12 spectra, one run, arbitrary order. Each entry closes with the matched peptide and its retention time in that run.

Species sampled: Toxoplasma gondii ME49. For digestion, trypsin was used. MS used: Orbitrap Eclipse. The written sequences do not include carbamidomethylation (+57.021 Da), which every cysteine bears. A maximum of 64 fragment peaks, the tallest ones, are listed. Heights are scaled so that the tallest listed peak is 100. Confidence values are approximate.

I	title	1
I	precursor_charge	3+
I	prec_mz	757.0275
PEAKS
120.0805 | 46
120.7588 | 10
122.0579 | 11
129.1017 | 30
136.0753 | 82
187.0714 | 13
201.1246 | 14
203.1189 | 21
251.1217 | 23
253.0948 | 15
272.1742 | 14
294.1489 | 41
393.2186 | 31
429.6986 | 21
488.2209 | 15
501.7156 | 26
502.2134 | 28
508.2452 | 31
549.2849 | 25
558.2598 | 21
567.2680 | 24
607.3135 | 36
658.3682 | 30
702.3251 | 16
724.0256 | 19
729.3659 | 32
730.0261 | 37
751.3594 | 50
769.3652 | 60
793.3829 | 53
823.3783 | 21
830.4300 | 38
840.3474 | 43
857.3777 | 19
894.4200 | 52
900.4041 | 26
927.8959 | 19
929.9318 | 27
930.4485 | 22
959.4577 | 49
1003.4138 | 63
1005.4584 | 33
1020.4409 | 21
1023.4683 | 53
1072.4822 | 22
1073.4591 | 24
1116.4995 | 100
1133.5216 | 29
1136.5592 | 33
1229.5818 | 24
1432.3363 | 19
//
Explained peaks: 129.1017 y1-H2O | 136.0753 Y immonium | 187.0714 internal GE | 294.1489 y2 | 393.2186 y3 | 501.7156 b9-H2O++ | 502.2134 b9-NH3++ | 508.2452 y4 | 558.2598 b10-H2O++ | 567.2680 b10++ | 607.3135 y5 | 751.3594 precursor-NH3+++ | 793.3829 y7 | 823.3783 b15-NH3++ | 830.4300 y8-CH4SO | 840.3474 b8-NH3 | 857.3777 b8 | 894.4200 y8 | 929.9318 b17-H2O++ | 1003.4138 b9-NH3 | 1005.4584 y9-H2O | 1020.4409 b9 | 1023.4683 y9 | 1116.4995 b10-NH3 | 1133.5216 b10 | 1136.5592 y10 | 1229.5818 b11-NH3
Interpretation: QGDDGDRLYLIETGEVDVM(+15.99)K
Probability correct: 99%
Runners-up: n/a
RT: 73.4 min

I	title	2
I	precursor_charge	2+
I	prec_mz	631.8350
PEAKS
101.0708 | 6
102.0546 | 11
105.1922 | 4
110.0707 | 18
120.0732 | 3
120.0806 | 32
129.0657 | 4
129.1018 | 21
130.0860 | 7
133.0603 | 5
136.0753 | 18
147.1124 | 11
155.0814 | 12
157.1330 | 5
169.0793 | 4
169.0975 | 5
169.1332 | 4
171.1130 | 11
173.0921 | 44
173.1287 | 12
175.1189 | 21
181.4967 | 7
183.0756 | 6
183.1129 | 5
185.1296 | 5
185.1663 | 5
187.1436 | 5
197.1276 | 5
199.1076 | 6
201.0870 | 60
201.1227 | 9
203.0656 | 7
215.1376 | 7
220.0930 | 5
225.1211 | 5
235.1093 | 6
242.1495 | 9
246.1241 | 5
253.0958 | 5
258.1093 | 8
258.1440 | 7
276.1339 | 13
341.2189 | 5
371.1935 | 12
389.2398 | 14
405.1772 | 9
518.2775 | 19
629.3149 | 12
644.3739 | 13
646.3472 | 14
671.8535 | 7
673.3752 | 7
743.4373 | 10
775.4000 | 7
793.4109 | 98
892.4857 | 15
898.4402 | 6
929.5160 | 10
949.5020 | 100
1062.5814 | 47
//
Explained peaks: 101.0708 Q immonium | 102.0546 E immonium | 120.0806 F immonium | 129.1018 y1-H2O | 130.0860 y1-NH3 | 147.1124 y1 | 171.1130 internal LG | 173.0921 a2 | 183.0756 b2-H2O | 201.0870 b2 | 258.1093 internal QE | 258.1440 y2-H2O | 276.1339 internal FQ | 371.1935 b4 | 389.2398 y3 | 405.1772 internal FQE | 518.2775 y4 | 629.3149 y5-NH3 | 646.3472 y5 | 775.4000 y6-H2O | 793.4109 y6 | 892.4857 y7 | 949.5020 y8 | 1062.5814 y9
Interpretation: AELGVFQELEK
Probability correct: 99%
Runners-up: n/a
RT: 76.7 min

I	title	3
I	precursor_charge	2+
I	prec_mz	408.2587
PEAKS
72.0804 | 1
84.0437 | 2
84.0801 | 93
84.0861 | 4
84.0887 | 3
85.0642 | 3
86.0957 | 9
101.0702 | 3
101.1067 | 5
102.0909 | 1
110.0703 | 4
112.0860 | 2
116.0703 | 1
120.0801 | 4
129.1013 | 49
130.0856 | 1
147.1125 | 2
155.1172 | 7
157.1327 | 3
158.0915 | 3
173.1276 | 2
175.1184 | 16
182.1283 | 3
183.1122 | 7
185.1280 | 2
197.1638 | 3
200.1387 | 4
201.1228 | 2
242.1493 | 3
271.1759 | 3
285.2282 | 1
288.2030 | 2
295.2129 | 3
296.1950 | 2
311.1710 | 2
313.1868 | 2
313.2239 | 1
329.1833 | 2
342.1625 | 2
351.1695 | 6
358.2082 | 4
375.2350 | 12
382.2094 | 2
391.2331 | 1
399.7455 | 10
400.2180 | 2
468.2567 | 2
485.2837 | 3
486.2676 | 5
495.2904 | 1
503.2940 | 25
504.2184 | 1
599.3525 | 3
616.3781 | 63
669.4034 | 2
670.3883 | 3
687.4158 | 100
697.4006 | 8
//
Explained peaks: 84.0437 Q-NH3 immonium | 84.0801 K-NH3 immonium | 86.0957 L/I immonium | 101.0702 Q immonium | 101.1067 a1 | 112.0860 R-NH3 immonium | 157.1327 internal AL-CO | 158.0915 y1-NH3 | 173.1276 internal SI-CO | 175.1184 y1 | 182.1283 b2-H2O | 183.1122 b2-NH3 | 185.1280 internal AL | 200.1387 b2 | 201.1228 internal SI | 242.1493 internal LQ | 271.1759 y2-NH3 | 285.2282 a3 | 288.2030 y2 | 295.2129 b3-H2O | 296.1950 b3-NH3 | 311.1710 internal LQS-H2O | 313.1868 internal ALQ | 313.2239 b3 | 329.1833 internal LQS | 358.2082 y3-NH3 | 375.2350 y3 | 399.7455 precursor-NH3++ | 400.2180 internal ALQS | 485.2837 y4-H2O | 486.2676 y4-NH3 | 503.2940 y4 | 599.3525 y5-NH3 | 616.3781 y5 | 669.4034 y6-H2O | 670.3883 y6-NH3 | 687.4158 y6
Interpretation: KALQSIR
Probability correct: 99%
Runners-up: n/a
RT: 13.2 min

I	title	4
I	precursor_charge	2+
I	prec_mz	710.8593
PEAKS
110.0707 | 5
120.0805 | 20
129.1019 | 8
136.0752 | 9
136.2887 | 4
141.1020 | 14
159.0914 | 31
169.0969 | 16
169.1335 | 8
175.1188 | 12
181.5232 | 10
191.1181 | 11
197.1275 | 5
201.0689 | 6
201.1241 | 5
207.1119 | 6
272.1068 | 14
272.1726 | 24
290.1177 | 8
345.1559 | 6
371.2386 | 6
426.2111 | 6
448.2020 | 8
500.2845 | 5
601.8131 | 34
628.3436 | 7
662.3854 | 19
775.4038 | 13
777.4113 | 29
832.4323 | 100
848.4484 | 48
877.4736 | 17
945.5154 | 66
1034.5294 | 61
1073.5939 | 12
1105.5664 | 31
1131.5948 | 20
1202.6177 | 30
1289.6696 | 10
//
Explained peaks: 120.0805 F immonium | 159.0914 W immonium | 169.1335 internal VP-CO | 175.1188 y1 | 197.1275 internal VP | 201.0689 b2-H2O | 272.1068 b3-H2O | 272.1726 y2 | 290.1177 b3 | 345.1559 internal SAW | 371.2386 y3 | 500.2845 y4 | 601.8131 y10++ | 628.3436 y5 | 775.4038 y6 | 832.4323 y7 | 945.5154 y8 | 1131.5948 y9 | 1202.6177 y10 | 1289.6696 y11
Interpretation: MSAWLGFQEVPR
Probability correct: 99%
Runners-up: n/a
RT: 83.0 min

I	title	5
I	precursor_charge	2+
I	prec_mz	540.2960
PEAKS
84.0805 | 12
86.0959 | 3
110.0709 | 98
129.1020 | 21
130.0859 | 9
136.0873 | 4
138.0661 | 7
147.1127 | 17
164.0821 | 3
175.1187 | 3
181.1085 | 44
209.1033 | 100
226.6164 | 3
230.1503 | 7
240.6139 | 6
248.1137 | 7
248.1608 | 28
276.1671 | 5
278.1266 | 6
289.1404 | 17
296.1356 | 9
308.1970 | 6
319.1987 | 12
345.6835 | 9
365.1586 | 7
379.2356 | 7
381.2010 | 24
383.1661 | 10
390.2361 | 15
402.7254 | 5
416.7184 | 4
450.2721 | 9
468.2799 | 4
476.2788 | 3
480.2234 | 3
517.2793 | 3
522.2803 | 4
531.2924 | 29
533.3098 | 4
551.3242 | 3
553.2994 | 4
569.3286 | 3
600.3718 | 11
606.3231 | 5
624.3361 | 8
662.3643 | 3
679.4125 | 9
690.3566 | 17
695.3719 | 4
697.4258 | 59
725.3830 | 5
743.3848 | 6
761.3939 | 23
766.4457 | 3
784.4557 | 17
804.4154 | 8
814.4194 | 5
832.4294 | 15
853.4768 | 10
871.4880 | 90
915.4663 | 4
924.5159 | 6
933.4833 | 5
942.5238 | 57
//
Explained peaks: 84.0805 K-NH3 immonium | 86.0959 L/I immonium | 110.0709 H immonium | 129.1020 y1-H2O | 130.0859 y1-NH3 | 147.1127 y1 | 181.1085 a2 | 209.1033 b2 | 230.1503 y2-H2O | 240.6139 b5++ | 248.1608 y2 | 278.1266 b3-H2O | 289.1404 b6++ | 296.1356 b3 | 308.1970 internal PPL | 319.1987 y3 | 345.6835 b7++ | 365.1586 b4-H2O | 379.2356 internal PPLA | 381.2010 b8++ | 383.1661 b4 | 390.2361 y4 | 416.7184 b9++ | 450.2721 internal PPLAA | 480.2234 b5 | 531.2924 precursor-H2O++ | 600.3718 y6 | 662.3643 a7 | 679.4125 y7-H2O | 690.3566 b7 | 697.4258 y7 | 743.3848 b8-H2O | 761.3939 b8 | 766.4457 y8-H2O | 784.4557 y8 | 814.4194 b9-H2O | 832.4294 b9 | 853.4768 y9-H2O | 871.4880 y9 | 915.4663 b10-H2O | 924.5159 y10-H2O | 933.4833 b10 | 942.5238 y10
Interpretation: HASSPPLAATK
Probability correct: 99%
Runners-up: n/a
RT: 13.6 min

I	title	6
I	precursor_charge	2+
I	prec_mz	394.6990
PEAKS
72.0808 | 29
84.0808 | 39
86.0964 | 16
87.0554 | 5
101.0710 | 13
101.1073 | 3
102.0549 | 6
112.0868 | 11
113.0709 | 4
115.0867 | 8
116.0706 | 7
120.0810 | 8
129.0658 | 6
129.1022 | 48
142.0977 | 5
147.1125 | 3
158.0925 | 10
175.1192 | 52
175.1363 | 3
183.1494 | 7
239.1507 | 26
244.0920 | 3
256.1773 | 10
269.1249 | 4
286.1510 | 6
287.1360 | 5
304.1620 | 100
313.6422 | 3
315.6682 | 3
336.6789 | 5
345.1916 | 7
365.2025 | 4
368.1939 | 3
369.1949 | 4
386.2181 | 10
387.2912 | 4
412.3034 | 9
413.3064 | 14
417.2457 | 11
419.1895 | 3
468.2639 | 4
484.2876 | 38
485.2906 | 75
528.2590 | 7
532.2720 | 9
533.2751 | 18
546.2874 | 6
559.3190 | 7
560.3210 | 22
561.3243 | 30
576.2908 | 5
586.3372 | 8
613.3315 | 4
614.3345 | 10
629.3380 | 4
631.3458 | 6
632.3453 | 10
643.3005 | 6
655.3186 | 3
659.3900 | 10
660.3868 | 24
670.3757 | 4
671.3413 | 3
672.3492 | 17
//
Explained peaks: 86.0964 L/I immonium | 87.0554 N immonium | 101.0710 a2 | 102.0549 E immonium | 112.0868 R-NH3 immonium | 129.0658 b2 | 158.0925 y1-NH3 | 175.1192 y1 | 286.1510 y2-H2O | 287.1360 y2-NH3 | 304.1620 y2 | 417.2457 y3 | 546.2874 y4 | 643.3005 y5-NH3
Interpretation: GANELER
Probability correct: 95%
Runners-up: n/a
RT: 12.6 min

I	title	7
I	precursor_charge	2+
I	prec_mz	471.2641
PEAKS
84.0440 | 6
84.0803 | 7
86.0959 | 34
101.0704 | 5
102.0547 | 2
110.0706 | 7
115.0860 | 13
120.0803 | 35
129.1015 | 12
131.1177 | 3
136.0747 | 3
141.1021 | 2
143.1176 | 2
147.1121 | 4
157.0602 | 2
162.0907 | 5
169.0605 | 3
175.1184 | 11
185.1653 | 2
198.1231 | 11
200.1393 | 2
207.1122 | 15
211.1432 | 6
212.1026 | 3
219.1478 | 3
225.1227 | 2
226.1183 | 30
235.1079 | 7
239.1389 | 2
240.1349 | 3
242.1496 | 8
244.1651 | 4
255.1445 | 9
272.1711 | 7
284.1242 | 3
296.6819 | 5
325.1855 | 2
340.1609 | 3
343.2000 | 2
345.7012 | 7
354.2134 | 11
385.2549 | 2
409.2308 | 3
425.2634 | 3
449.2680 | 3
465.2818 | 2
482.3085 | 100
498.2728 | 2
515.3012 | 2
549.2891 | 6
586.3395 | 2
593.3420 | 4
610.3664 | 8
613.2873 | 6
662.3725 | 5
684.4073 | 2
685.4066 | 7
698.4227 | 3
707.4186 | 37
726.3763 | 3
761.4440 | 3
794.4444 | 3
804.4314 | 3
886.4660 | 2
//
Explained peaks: 84.0440 Q-NH3 immonium | 86.0959 L/I immonium | 101.0704 Q immonium | 120.0803 F immonium | 175.1184 y1 | 198.1231 internal PQ-CO | 207.1122 a2 | 211.1432 internal PL | 226.1183 internal PQ | 235.1079 b2 | 255.1445 y2-NH3 | 272.1711 y2 | 345.7012 y6-NH3++ | 354.2134 y6++ | 385.2549 y3 | 465.2818 y4-NH3 | 482.3085 y4 | 593.3420 y5-NH3 | 610.3664 y5 | 707.4186 y6 | 794.4444 y7
Interpretation: FSPQPLPR
Probability correct: 99%
Runners-up: n/a
RT: 35.4 min

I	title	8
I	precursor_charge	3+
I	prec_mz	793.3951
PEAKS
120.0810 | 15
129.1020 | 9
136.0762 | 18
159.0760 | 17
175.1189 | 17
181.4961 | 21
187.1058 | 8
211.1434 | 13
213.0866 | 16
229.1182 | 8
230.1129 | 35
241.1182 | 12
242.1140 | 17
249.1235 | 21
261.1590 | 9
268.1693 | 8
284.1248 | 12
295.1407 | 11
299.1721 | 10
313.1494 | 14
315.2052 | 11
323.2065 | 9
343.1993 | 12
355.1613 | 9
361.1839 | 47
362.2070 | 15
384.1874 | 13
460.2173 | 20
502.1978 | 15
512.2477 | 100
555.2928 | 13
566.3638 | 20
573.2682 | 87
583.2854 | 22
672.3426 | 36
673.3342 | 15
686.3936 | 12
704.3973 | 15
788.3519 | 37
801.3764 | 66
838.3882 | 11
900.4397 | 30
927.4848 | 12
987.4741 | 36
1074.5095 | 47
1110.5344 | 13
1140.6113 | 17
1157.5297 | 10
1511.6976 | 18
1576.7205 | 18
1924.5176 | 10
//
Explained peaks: 120.0810 F immonium | 159.0760 b2 | 175.1189 y1 | 187.1058 internal SV | 213.0866 internal PD | 229.1182 internal VE | 230.1129 b3 | 249.1235 internal TF | 261.1590 internal FL | 284.1248 internal PDA | 315.2052 a4 | 343.1993 b4 | 355.1613 internal PDAA | 361.1839 y3 | 362.2070 internal ITF | 502.1978 internal PDAAM(+15.99) | 573.2682 y5 | 672.3426 y6 | 686.3936 b7-H2O | 704.3973 b7 | 788.3519 y15++ | 801.3764 y7 | 900.4397 y8 | 987.4741 y9 | 1074.5095 y10 | 1110.5344 y21++ | 1511.6976 y15-CH4SO
Interpretation: SAAITFLVPDAAM(+15.99)SSVEVPDGER
Probability correct: 90%
Runners-up: n/a
RT: 91.2 min

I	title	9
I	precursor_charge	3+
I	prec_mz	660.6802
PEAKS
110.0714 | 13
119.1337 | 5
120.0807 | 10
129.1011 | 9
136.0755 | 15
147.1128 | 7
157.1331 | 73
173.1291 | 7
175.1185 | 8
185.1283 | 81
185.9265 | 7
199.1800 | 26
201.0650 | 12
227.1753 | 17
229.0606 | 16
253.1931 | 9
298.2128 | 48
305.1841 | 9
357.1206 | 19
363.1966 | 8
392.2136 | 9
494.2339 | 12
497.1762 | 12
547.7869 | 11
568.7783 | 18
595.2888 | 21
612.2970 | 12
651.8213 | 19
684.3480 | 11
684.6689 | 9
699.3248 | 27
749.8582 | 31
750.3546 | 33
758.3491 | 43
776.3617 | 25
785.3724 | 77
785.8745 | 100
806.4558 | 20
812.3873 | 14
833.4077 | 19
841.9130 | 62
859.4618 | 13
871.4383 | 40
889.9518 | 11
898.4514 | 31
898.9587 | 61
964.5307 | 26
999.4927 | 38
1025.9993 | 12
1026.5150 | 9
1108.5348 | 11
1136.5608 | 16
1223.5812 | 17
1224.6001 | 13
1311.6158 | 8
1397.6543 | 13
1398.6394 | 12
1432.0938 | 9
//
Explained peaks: 110.0714 H immonium | 136.0755 Y immonium | 157.1331 a2 | 175.1185 y1 | 185.1283 b2 | 199.1800 internal IL-CO | 227.1753 internal IL | 298.2128 b3 | 363.1966 y3 | 494.2339 y4 | 568.7783 y9++ | 595.2888 y5 | 612.2970 y10++ | 699.3248 y12++ | 749.8582 y13++ | 750.3546 y13++ isotope | 758.3491 y6 | 776.3617 y14-H2O++ | 785.3724 y14++ | 785.8745 y14++ isotope | 833.4077 y15-NH3++ | 841.9130 y15++ | 871.4383 y7 | 889.9518 y16-NH3++ | 898.4514 y16++ | 898.9587 y16++ isotope | 999.4927 y8 | 1136.5608 y9 | 1223.5812 y10 | 1397.6543 y12
Interpretation: AILLATSSSHQIYTMSTR
Probability correct: 99%
Runners-up: n/a
RT: 63.6 min

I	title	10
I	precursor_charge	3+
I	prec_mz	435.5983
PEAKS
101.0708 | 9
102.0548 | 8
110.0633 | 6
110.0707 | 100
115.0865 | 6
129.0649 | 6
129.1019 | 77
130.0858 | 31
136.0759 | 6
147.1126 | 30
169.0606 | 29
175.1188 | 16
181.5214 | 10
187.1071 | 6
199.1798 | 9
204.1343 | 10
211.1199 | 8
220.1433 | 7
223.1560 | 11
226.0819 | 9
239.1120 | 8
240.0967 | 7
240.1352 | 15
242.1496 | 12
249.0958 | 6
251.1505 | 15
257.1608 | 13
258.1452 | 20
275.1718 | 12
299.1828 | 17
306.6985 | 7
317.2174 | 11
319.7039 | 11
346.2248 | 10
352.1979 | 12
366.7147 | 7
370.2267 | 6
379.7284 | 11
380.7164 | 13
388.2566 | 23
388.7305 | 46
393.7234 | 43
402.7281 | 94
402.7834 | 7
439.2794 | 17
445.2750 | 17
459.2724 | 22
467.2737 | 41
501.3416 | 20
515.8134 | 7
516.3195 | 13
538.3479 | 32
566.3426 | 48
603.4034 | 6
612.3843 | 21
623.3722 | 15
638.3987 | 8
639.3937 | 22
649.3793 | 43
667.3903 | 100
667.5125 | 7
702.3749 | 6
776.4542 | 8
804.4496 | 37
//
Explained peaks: 101.0708 Q immonium | 110.0707 H immonium | 115.0865 a2 | 129.1019 y1-H2O | 130.0858 y1-NH3 | 147.1126 y1 | 223.1560 internal HI-CO | 242.1496 internal LQ | 251.1505 internal HI | 257.1608 y2-H2O | 258.1452 y2-NH3 | 275.1718 y2 | 299.1828 b3 | 319.7039 y5++ | 352.1979 internal THI | 370.2267 y6++ | 388.2566 y3 | 393.7234 b8-H2O++ | 402.7281 b8++ | 439.2794 a5 | 459.2724 b9++ | 467.2737 b5 | 501.3416 y4 | 515.8134 b10++ | 538.3479 a6 | 566.3426 b6 | 638.3987 y5 | 639.3937 a7 | 649.3793 b7-H2O | 667.3903 b7 | 776.4542 a8 | 804.4496 b8
Interpretation: AARPAVTHILQK
Probability correct: 99%
Runners-up: n/a
RT: 19.4 min

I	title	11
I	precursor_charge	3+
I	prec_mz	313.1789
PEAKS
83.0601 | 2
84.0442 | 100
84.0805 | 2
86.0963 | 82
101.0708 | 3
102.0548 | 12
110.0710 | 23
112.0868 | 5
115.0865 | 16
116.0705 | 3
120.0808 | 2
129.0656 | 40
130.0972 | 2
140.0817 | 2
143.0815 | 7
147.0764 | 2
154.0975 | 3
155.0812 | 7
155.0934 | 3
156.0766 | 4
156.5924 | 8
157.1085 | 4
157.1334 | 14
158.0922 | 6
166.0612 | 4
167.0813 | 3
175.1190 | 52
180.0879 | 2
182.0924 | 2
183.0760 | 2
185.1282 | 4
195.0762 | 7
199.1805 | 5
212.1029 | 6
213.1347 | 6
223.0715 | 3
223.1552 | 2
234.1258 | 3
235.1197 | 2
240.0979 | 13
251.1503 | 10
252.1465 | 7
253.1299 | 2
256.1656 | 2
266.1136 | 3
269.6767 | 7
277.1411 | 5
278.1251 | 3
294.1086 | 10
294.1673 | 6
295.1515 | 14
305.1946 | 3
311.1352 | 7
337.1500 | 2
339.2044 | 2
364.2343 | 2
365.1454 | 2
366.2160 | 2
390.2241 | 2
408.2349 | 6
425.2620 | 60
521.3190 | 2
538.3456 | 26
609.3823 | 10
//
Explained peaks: 84.0442 E-H2O immonium | 86.0963 L/I immonium | 101.0708 Q immonium | 102.0548 a1 | 110.0710 H immonium | 112.0868 R-NH3 immonium | 115.0865 internal AA-CO | 143.0815 internal AA | 156.5924 y2++ | 157.1085 y1-H2O | 157.1334 internal AL-CO | 158.0922 y1-NH3 | 175.1190 y1 | 185.1282 internal AL | 213.1347 y3++ | 223.1552 internal LH-CO | 240.0979 b2-H2O | 251.1503 internal LH | 256.1656 internal AAL | 269.6767 y4++ | 294.1673 y2-H2O | 295.1515 y2-NH3 | 305.1946 y5++ | 311.1352 b3-H2O | 364.2343 internal LLH | 408.2349 y3-NH3 | 425.2620 y3 | 521.3190 y4-NH3 | 538.3456 y4 | 609.3823 y5
Interpretation: EQAALLHR
Probability correct: 99%
Runners-up: n/a
RT: 16.1 min

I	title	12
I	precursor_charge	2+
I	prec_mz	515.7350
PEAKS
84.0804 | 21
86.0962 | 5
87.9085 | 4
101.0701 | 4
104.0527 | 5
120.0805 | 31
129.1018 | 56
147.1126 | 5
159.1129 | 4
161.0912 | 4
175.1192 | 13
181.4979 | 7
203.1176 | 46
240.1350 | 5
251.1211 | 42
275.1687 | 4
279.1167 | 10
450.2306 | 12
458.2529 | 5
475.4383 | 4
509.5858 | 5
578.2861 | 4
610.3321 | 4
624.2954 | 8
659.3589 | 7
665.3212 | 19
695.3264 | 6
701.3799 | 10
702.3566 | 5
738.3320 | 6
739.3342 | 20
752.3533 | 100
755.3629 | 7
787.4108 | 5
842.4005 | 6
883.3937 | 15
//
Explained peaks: 101.0701 Q immonium | 104.0527 M immonium | 120.0805 F immonium | 175.1192 y1 | 251.1211 a2 | 279.1167 b2 | 450.2306 y4 | 578.2861 y5 | 665.3212 y6 | 752.3533 y7 | 883.3937 y8
Interpretation: FMSSQSSTR
Probability correct: 99%
Runners-up: n/a
RT: 13.2 min